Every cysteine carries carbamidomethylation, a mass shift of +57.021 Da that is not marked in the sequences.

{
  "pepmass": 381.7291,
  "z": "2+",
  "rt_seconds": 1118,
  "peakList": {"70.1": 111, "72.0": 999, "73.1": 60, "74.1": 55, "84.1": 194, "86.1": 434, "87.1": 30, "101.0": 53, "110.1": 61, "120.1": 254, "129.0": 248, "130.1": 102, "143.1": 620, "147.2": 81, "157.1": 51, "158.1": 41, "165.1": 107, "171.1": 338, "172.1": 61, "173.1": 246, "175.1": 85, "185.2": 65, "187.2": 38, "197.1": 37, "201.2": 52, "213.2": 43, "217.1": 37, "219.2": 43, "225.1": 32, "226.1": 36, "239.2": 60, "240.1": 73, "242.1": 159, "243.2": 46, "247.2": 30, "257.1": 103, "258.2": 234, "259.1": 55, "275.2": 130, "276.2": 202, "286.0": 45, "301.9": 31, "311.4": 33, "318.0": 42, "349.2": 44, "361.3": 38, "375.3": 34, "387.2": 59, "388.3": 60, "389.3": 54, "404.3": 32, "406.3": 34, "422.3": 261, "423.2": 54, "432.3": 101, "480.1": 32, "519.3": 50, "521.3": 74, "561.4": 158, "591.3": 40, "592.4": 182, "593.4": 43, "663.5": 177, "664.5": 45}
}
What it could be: {"VAAVFQK": "99%"}
Modifications: none
Formula: C36H59N9O9
Calculated mass: 761.4436 Da
Precursor error: +0.1 ppm
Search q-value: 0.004
Protein's organism: Toxoplasma gondii
Precursor neutral mass: 761.444 Da
Order not shown by the fragments: none
Fragment matches: 120.1 -> F immonium, 143.1 -> a2, 147.2 -> y1, 171.1 -> b2, 242.1 -> b3, 257.1 -> y2-18, 258.2 -> y2-17, 275.2 -> y2, 404.3 -> y3-18, 422.3 -> y3, 423.2 -> y3 isotope, 521.3 -> y4, 592.4 -> y5, 593.4 -> y5 isotope, 663.5 -> y6, 664.5 -> y6 isotope

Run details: The sample is from Toxoplasma gondii. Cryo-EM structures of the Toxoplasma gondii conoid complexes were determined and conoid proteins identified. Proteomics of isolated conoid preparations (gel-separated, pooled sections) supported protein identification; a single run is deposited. The digesting enzyme was trypsin. The peptides were measured on Orbitrap Eclipse. Fragment masses are of low resolution, good to about 0.5 m/z.